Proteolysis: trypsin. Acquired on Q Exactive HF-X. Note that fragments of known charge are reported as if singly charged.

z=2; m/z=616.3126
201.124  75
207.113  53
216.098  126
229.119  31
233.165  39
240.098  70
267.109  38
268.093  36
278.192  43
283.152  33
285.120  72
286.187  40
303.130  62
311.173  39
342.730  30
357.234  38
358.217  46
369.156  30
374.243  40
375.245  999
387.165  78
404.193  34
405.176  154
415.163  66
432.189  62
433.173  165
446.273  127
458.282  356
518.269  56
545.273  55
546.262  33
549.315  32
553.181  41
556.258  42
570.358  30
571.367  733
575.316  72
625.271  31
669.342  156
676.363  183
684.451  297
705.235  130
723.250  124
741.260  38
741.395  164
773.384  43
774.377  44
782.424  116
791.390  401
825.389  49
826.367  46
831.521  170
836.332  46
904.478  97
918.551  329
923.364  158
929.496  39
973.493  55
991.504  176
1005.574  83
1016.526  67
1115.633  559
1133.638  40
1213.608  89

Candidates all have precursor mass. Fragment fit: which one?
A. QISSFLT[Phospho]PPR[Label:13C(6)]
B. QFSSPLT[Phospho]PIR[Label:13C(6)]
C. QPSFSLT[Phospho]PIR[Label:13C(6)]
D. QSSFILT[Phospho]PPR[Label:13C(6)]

D, peptide QSSFILT[Phospho]PPR[Label:13C(6)]. Matched b and y ions: 5 for A, 1 for B, 0 for C and 10 for D.

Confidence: 0.99
Matched peaks: 375.25 (y3), 571.37 (y5-H3PO4), 458.28 (y4-H3PO4), 918.55 (y8-H3PO4), 684.45 (y6-H3PO4), 676.36 (b6), 831.52 (y7-H3PO4), 433.17 (b4-NH3), 669.34 (y5), 216.10 (b2), 782.42 (y6), 1005.57 (y9-H3PO4), 285.12 (b3-H2O), 1016.53 (y8), 432.19 (b4-H2O), 303.13 (b3), 545.27 (b5-H2O), 358.22 (y3-NH3), 278.19 (y2), 556.26 (y4), 374.24 (internal-FIL), 286.19 (y5-H3PO4(2+)), 929.50 (y7), 357.23 (y3-H2O), 342.73 (y6-H3PO4(2+))